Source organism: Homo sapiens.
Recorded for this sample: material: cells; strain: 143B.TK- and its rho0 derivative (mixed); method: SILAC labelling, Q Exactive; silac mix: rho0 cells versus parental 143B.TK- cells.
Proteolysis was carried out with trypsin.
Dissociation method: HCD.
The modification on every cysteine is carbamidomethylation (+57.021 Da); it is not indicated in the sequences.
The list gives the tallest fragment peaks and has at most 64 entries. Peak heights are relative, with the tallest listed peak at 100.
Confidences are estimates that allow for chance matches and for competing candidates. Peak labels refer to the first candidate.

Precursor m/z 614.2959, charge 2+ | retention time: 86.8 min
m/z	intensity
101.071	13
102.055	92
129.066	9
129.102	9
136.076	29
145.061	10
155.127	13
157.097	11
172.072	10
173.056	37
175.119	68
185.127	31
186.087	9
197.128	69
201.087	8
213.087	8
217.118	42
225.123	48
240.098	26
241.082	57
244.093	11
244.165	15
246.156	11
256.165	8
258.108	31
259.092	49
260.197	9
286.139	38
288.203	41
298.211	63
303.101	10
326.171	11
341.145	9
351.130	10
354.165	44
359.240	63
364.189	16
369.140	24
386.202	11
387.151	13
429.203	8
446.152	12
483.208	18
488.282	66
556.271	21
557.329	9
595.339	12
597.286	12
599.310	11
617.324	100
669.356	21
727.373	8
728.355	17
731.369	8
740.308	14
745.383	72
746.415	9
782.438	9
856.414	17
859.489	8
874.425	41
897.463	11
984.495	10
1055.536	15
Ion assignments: imm(Q) (101.071), imm(E) (102.055), y1 (175.119), int AL (185.127), a2 (197.128), int EA (201.087), b2 (225.123), int EQ-H2O (240.098), int EE-H2O (241.082), int EQ (258.108), int EE (259.092), y2 (288.203), a3 (326.171), b3 (354.165), y3 (359.240), y6-H2O++ (364.189), int EEQ-H2O (369.140), int EEQ (387.151), y7-NH3++ (429.203), b4 (483.208), y4 (488.282), y5-H2O (599.310), y5 (617.324), y6-H2O (727.373), y6-NH3 (728.355), b6 (740.308), y6 (745.383), y7-H2O (856.414), y7 (874.425)
Top candidate: [-17.0265]-QLEEQEEALR (confidence 99%)
Molecular formula: C51H82N14O21
Precursor error: -0.5 ppm
Observed mass: 1226.577 Da